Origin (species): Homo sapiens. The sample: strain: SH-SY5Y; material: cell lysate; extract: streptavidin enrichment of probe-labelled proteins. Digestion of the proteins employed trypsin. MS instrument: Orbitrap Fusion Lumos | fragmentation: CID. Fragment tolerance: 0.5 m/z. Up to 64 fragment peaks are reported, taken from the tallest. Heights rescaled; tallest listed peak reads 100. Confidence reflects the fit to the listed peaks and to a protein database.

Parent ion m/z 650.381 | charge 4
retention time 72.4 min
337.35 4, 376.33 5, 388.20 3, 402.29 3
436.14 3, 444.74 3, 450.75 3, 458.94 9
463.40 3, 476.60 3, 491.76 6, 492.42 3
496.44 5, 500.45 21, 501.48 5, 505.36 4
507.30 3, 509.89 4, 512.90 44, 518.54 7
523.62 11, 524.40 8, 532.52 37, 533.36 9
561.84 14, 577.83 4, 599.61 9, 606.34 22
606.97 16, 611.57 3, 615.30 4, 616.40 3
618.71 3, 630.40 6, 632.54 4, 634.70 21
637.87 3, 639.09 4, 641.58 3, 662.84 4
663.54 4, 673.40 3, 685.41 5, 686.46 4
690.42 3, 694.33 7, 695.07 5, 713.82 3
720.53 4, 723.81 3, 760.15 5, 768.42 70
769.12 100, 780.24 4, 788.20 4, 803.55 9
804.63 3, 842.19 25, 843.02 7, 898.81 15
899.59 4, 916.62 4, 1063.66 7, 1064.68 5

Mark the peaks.
376.33 is y1; 606.34 is y7++; 768.42 is y10++; 512.90 is y10+++; 842.19 is y11++; 561.84 is y11+++; 898.81 is y12++; 599.61 is y12+++; 505.36 is b2; 690.42 is b4; 803.55 is b5; 458.94 is b6++; 1063.66 is b7; 532.52 is b7++; 1064.68 is b7 isotope

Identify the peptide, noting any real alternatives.
FK(+229.16)GQILM(+15.99)PNIGYGSNK(+229.16)K(+229.16)
Confidence: very high, 99%
Next best: -